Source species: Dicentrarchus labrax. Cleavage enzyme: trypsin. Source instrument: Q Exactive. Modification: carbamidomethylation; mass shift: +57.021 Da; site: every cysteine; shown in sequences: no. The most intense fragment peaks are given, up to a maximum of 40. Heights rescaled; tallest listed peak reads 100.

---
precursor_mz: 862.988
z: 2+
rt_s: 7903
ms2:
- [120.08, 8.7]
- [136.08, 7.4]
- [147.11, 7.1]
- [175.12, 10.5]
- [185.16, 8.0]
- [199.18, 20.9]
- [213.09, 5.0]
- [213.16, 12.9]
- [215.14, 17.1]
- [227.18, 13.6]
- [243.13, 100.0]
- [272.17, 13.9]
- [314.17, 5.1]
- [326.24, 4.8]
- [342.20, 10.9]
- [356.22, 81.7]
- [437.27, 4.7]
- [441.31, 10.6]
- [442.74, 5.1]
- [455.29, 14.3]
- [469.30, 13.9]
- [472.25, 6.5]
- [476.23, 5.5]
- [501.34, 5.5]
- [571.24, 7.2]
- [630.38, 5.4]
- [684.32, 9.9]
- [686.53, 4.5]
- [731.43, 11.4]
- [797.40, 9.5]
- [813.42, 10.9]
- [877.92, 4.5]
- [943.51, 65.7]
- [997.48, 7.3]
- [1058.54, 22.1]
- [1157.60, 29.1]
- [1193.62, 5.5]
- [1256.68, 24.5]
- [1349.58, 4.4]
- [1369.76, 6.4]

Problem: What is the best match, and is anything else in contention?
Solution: LELIVVDPDTEQLLK (99%)

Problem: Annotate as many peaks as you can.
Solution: 243.13 -> b2 | 356.22 -> b3 | 943.51 -> y8 | 1157.60 -> y10 | 1256.68 -> y11 | 1058.54 -> y9 | 199.18 -> int LI-CO | 215.14 -> a2 | 455.29 -> int ELIV | 469.30 -> b4 | 227.18 -> int LI | 213.16 -> int IV | 731.43 -> y6 | 441.31 -> a4 | 684.32 -> int PDTEQL | 185.16 -> int IV-CO | 571.24 -> int PDTEQ | 147.11 -> y1 | 472.25 -> y8(2+) | 1369.76 -> y12 | 501.34 -> y4 | 630.38 -> y5 | 314.17 -> int VVD | 213.09 -> int DP | 326.24 -> int LIV

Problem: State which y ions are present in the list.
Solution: y1, y4, y5, y6, y8, y9, y10, y11 and y12.

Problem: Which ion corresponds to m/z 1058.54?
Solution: The peak at m/z 1058.54 is assigned to y9, which represents the last 9 residues (DPDTEQLLK), charge 1+.